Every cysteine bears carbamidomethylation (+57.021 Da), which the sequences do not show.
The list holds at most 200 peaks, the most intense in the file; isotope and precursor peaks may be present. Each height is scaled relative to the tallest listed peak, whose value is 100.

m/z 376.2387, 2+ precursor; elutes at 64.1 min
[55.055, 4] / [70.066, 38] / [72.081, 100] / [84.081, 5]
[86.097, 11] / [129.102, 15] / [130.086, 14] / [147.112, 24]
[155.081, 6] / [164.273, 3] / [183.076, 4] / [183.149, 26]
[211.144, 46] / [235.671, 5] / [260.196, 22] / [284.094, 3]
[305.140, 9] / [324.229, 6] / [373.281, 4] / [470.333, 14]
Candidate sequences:
1. (-17.03)-QAVPLIK, almost certain, 99%
PTMs: cyclisation to pyroglutamate on the N-terminus
Explained intensity: 95%
Order not fixed by the main ion series: Q1-A2
Peak annotations: y1 = 147.112; y2 = 260.196; y3 = 373.281; y4 = 470.333; y4++ = 235.671; b2 = 183.076; y1-H2O = 129.102; y1-NH3 = 130.086; a2 = 155.081; int(PL-CO) = 183.149; int(PL) = 211.144; int(PLI) = 324.229; imm. P = 70.066; imm. V = 72.081; imm. K-NH3 = 84.081; imm. L/I = 86.097

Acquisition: Source organism: Hyphomicrobium sp. MC8b. Sample details: strain: MC8b; material: cells; medium: mineral minimal medium; time: exponential phase; genome: PRJEB40967. The protease here was trypsin. The experiment used Q Exactive HF as its mass spectrometer.